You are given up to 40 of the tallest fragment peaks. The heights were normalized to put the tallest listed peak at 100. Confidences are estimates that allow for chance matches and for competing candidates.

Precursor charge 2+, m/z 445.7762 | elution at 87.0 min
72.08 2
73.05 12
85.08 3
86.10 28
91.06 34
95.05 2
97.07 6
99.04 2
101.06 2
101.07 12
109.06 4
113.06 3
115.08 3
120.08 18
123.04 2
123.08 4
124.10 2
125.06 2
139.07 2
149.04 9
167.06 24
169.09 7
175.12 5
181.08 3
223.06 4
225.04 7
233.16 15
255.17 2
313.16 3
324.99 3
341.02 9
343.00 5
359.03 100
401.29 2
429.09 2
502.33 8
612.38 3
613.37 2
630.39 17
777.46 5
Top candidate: LFQTLIR 0.99
Molecular formula: C42H71N11O10
Calculated monoisotopic mass: 889.5385 Da
Backbone bonds with an ion: 5 of 6
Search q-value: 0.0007
Taxon: Chlamydomonas reinhardtii
Annotated peaks: 86.10 is imm. L/I, 120.08 is imm. F, 630.39 is y_5, 233.16 is a_2, 101.07 is imm. Q, 502.33 is y_4, 175.12 is y_1, 777.46 is y_6, 612.38 is y_5-H2O, 613.37 is y_5-NH3, 401.29 is y_3

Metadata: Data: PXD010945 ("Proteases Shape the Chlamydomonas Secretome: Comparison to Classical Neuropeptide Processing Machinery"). The sample derives from Chlamydomonas reinhardtii. Conditions of this sample: material: soluble secretome of mating gametes; extract: SDS-PAGE gel slice, tryptic digest. The proteins underwent trypsin digestion. The measurements were made on Orbitrap Fusion.